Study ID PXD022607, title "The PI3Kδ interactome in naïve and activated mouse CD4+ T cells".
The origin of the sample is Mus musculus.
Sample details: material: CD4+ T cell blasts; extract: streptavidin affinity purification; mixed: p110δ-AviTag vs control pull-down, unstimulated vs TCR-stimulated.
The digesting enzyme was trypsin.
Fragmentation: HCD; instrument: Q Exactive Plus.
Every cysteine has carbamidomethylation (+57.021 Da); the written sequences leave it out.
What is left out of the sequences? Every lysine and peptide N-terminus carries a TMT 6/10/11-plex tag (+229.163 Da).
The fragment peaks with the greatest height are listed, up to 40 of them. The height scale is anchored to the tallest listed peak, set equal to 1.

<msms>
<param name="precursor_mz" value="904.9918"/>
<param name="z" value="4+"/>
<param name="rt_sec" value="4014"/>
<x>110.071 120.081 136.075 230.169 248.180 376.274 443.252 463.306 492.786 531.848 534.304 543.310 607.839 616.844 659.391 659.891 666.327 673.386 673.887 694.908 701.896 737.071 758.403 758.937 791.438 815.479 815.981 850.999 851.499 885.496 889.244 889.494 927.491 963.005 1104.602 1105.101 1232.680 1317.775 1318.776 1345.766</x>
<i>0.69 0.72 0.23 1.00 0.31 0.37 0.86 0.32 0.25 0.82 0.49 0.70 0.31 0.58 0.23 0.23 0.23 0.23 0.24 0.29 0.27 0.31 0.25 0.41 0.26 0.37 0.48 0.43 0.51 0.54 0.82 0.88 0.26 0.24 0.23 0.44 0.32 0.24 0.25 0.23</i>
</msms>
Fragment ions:
immonium H	110.071
immonium F	120.081
tag ion	230.169
y1	376.274
b6++	443.252
y2	463.306
b7++	492.786
y5++	531.848
b8-H2O++	534.304
b8++	543.310
b9-H2O++	607.839
b9++	616.844
b10++	673.386
b10++ isotope	673.887
b11++	701.896
b6	885.496
b9	1232.680
a10	1317.775
a10 isotope	1318.776
b10	1345.766
Peptide call: RLAAEDVTFIGPDTHAIQAM[Oxidation]GDKIESK, fairly confident
Theoretical neutral mass: 3615.9539 Da | Explained intensity: 56% | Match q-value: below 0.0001 | Protein match: Propionyl-CoA carboxylase alpha chain, mitochondrial (Pcca, Q91ZA3) | Taxon: Mus musculus | Order taken from the database: R1-D6, P12-D22, K23-E25